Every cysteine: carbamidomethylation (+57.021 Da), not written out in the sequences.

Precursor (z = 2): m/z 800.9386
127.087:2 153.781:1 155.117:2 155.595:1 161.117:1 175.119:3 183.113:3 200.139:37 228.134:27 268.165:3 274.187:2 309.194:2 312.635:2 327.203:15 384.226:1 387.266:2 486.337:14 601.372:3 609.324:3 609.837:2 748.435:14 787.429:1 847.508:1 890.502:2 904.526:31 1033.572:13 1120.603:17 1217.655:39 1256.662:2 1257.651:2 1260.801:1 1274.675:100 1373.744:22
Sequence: NLVGPSEGVFDVLVR
Assignment confidence: 99%
Bonds covered: 12 of 14
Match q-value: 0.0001
From protein: Nucleoporin NUP188 homolog (LOC113496510, A0A7E5VTB5)
Stretches of unproven order: N1-L2, V12-L13
Annotation: 175.12 y1; 274.19 y2; 486.34 y4; 601.37 y5; 748.44 y6; 847.51 y7; 904.53 y8; 1033.57 y9; 1120.60 y10; 1217.66 y11; 609.32 y11++; 1274.68 y12; 1373.74 y13; 228.13 b2; 327.20 b3; 384.23 b4; 1256.66 y12-H2O; 1257.65 y12-NH3; 309.19 b3-H2O; 200.14 a2

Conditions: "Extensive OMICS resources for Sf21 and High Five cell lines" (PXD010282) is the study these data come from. The study covers Spodoptera frugiperda and Trichoplusia ni. The sample: strain: High Five; material: cells; extract: tryptic peptides, high pH reversed-phase prefractionated; method: MaxQuant Andromeda peak list, HCD FTMS. The proteins underwent trypsin digestion. Peaks come from MaxQuant's processed lists, in which most multiply charged fragments are given as 1+.